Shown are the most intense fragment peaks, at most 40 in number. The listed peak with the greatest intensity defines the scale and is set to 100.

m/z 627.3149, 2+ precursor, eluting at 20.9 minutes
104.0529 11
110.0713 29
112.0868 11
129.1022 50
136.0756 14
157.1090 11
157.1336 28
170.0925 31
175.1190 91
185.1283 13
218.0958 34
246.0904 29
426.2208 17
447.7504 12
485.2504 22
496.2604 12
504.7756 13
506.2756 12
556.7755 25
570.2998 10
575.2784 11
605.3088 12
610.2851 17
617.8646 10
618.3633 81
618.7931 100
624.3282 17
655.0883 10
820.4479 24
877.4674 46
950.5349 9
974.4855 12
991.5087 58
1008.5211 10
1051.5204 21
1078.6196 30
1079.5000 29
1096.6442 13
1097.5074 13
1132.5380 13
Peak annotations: y1 = 175.1190 | y3 = 485.2504 | y7^2 = 447.7504 | y8 = 1008.5211 | y8^2 = 504.7756 | y9^2 = 570.2998 | b2 = 246.0904 | b9 = 1079.5000 | y1-18 = 157.1090 | y4-17 = 624.3282 | y6-17 = 820.4479 | y7-17 = 877.4674 | y8-17 = 991.5087 | y8-17^2 = 496.2604 | a2 = 218.0958 | a9 = 1051.5204 | precursor-17^2 = 618.7931 | imm. M = 104.0529 | imm. R-17 = 112.0868 | imm. Y = 136.0756
What it could be:
* NMNGPVRYFR (99%)
Share of listed intensity explained: 57%
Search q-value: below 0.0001
From protein: alpha-L-fucosidase (Amuc_0392, B2UNB9)
Species: Akkermansia muciniphila
Residues whose order the peaks leave open: G4-R7, Y8-F9

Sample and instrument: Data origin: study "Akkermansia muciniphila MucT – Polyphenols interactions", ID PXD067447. Organism(s): Akkermansia muciniphila ATCC BAA-835. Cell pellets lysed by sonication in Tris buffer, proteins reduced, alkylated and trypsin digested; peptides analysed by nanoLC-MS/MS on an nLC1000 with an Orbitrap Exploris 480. Cleavage enzyme: trypsin. Tandem mass spectra were obtained on Orbitrap Exploris 480 by means of HCD fragmentation.